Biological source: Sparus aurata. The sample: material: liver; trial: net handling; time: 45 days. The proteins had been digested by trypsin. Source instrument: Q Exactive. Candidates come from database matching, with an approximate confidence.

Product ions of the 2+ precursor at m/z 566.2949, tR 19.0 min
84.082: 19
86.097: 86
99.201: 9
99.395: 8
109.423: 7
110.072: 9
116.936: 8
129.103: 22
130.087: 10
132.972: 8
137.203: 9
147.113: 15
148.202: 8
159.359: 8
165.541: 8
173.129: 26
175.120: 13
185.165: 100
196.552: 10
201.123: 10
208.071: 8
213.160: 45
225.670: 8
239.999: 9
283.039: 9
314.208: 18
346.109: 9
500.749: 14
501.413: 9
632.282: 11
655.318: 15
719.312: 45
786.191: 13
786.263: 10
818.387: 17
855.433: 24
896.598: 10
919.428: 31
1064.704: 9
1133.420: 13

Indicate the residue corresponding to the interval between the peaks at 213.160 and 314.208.
For a gap of 101.048, the match is threonine (T), with residue mass 101.048.

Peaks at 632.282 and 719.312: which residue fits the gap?
The spacing comes out at 87.030. That corresponds to serine (S), residue mass 87.032.

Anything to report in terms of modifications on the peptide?
Yep: oxidation on M7.

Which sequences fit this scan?
IVTVSSM(ox)NHK - near certain, 99%

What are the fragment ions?
147.113 (y1); 632.282 (y5); 719.312 (y6); 818.387 (y7); 919.428 (y8); 213.160 (b2); 314.208 (b3); 129.103 (y1-H2O); 130.087 (y1-NH3); 655.318 (y6-CH4SO); 855.433 (y8-CH4SO); 500.749 (y9-H2O++); 185.165 (a2); 173.129 (internal VT-CO); 201.123 (internal VT); 84.082 (Imm-K-NH3); 86.097 (Imm-L/I); 110.072 (Imm-H)

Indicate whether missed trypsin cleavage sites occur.
Missed cleavages: none.

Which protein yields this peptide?
Zgc:64106 (zgc:64106, A0A671U413), residues 173 to 182.

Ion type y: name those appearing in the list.
y1, y5, y6, y7 and y8.